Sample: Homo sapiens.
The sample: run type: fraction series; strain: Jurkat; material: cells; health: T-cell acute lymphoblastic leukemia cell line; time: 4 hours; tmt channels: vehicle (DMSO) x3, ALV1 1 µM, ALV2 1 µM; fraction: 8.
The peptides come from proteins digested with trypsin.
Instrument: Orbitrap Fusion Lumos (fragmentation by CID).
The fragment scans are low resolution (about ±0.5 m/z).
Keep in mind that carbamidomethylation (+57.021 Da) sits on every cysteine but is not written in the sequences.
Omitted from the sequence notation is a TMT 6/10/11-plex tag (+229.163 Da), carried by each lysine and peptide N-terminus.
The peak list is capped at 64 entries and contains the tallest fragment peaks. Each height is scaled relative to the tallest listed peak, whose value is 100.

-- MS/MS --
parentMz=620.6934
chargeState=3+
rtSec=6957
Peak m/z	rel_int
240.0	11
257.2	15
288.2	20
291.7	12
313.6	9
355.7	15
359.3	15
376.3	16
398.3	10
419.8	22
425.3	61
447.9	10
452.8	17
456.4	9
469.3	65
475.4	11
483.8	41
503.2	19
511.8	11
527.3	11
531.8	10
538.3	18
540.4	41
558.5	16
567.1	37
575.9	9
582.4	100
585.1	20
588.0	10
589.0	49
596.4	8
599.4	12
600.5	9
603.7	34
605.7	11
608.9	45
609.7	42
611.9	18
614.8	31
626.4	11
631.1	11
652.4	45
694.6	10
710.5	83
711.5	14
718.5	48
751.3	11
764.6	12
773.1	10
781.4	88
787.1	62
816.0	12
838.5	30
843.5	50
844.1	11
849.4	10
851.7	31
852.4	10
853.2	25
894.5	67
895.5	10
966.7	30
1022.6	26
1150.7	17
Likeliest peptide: PAALQQQLENIHLR
Certainty: near certain, 99%
Formula: C79[13C]4H139N24[15N]O23 | Precursor mass error: +0.2 ppm | Intensity explained: 60% | Cleavages seen: 12 of 13 | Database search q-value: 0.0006 | Protein match: COMM domain-containing protein 10 (COMMD10, Q9Y6G5) | Organism: Homo sapiens | Precursor neutral mass: 1859.058 Da
Ions assigned: y2+ (288.2), b2+ (398.3), y3+ (425.3), y7++ (447.9), b3+ (469.3), b7++ (483.8), y8++ (511.8), y4+ (538.3), b8++ (540.4), y9++ (575.9), b4+ (582.4), parent-H2O+++ (614.8), y5+ (652.4), b5+ (710.5), b5+ 13C (711.5), b11++ (718.5), y6+ (781.4), b12++ (787.1), b6+ (838.5), b13++ (843.5), y7+ (894.5), y7+ 13C (895.5), b7+ (966.7), y8+ (1022.6), y9+ (1150.7)